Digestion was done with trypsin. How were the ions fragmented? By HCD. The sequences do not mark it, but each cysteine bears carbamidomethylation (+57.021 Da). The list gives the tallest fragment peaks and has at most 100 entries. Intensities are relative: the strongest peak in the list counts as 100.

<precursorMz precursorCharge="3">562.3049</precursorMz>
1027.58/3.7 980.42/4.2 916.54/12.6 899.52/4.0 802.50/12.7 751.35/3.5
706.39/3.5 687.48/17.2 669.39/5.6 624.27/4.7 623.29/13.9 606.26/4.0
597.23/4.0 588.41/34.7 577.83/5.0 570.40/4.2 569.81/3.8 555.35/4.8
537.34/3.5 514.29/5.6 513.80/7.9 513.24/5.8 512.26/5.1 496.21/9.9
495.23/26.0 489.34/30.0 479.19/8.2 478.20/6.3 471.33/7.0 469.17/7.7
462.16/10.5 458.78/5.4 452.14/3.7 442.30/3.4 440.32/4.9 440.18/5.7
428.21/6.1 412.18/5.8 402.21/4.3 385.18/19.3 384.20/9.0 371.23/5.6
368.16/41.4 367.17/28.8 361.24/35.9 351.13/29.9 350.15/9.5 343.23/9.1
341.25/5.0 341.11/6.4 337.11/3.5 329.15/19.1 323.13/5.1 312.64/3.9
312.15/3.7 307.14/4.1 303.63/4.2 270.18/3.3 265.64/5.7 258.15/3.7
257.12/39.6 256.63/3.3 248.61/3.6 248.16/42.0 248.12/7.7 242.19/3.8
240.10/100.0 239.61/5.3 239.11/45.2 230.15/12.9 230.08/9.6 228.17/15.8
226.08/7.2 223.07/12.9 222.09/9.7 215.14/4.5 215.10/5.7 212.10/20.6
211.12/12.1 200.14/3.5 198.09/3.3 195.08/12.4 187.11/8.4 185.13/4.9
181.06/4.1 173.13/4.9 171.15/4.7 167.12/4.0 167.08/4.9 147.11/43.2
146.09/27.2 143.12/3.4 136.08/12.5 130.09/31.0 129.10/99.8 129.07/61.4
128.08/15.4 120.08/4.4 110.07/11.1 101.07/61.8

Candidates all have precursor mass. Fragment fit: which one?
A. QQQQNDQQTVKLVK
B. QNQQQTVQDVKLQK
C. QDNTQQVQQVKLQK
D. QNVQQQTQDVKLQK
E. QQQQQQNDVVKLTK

E, QQQQQQNDVVKLTK.

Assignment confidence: almost certain
Assigned peaks:
ion	m/z
a(1)	101.07
y(1)-H2O	129.10
y(1)-NH3	130.09
y(1)	147.11
int(DV-CO)	187.11
int(DV)	215.10
int(LT)	215.14
int(VK)	228.17
int(ND)	230.08
y(2)-H2O	230.15
b(2)-H2O	239.11
b(2)-NH3	240.10
int(KL)	242.19
y(2)	248.16
b(2)	257.12
int(NDV)	329.15
int(VKL)	341.25
y(3)-H2O	343.23
y(3)	361.24
b(3)-H2O	367.17
b(3)-NH3	368.16
b(3)	385.18
int(NDVV)	428.21
int(VVKL)	440.32
int(VKLT)	442.30
y(8)²⁺	458.78
y(4)-H2O	471.33
y(4)	489.34
b(4)-H2O	495.23
b(4)-NH3	496.21
b(4)	513.24
y(9)-H2O²⁺	513.80
y(9)-NH3²⁺	514.29
y(5)-H2O	570.40
y(10)-H2O²⁺	577.83
y(5)	588.41
b(5)-H2O	623.29
b(5)-NH3	624.27
y(6)	687.48
b(6)-H2O	751.35
y(7)	802.50
y(8)-NH3	899.52
y(8)	916.54
b(8)-H2O	980.42
y(9)-NH3	1027.58